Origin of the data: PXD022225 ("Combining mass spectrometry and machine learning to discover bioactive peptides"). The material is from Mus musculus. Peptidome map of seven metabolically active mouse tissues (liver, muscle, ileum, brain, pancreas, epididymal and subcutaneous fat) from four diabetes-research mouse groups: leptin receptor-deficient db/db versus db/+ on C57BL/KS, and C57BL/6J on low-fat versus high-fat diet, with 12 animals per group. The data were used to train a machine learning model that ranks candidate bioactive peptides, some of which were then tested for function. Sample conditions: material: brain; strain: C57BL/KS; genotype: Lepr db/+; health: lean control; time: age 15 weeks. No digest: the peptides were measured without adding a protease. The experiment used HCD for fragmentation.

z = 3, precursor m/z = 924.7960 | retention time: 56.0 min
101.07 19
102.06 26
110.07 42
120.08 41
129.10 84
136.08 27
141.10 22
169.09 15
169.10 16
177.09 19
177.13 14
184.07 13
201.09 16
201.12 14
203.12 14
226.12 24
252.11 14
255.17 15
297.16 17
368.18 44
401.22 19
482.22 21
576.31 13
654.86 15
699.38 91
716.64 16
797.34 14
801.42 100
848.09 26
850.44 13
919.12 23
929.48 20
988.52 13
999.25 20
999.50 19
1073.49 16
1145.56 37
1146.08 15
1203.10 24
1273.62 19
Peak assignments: y6 at 576.31, y8 at 801.42, y8++ at 401.22, y9 at 929.48, y11 at 1145.56, y12 at 1273.62, y16++ at 850.44, y18++ at 988.52, y20++ at 1146.08, y21++ at 1203.10, y22+++ at 848.09, b3 at 368.18, b4 at 482.22, b6 at 797.34, b8 at 1073.49, a2 at 203.12, parent-NH3+++ at 919.12, int. QP at 226.12, int. HN at 252.11, Imm-Q at 101.07, Imm-E at 102.06, Imm-H at 110.07, Imm-Y at 136.08
Best hit: MVHNWEYLGKQLQSEQPQTAAARS 0.90
Modified residues: none
Monoisotopic mass: 2771.3449 Da
Intensity explained: 57%
Bonds covered: 10 of 23
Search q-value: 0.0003
Species: Mus musculus